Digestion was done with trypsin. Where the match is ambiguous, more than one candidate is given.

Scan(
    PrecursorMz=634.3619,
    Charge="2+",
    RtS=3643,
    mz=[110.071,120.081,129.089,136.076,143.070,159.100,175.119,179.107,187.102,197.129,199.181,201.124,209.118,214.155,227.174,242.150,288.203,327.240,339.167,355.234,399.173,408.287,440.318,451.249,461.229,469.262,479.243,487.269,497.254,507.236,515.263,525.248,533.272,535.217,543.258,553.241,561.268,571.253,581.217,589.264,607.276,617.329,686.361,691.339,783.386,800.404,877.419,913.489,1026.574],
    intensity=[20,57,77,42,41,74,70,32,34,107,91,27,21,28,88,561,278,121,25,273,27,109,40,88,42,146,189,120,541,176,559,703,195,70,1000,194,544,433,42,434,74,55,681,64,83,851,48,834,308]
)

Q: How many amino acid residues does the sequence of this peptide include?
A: The peptide has 11 residues.

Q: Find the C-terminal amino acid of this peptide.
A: Arginine, R.

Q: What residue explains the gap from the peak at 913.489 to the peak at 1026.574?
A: The gap is 113.085, which matches leucine or isoleucine (L/I), residue mass 113.084.

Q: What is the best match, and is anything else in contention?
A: GALLINPWDIR, confident

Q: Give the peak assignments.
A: 175.12 y_1 | 214.16 a_3 | 242.15 b_3 | 288.20 y_2 | 327.24 a_4 | 355.23 b_4 | 686.36 y_5 | 800.40 y_6 | 913.49 y_7 | 1026.57 y_8

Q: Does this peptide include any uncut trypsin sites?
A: No.

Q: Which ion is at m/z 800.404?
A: m/z 800.404 represents y_6, namely the last 6 residues (NPWDIR), charge 1+.

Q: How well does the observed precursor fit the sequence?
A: The calculated value is m/z 634.3615, and the resulting error is +0.6 ppm.

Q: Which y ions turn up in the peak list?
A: y1, y2, y5, y6, y7 and y8.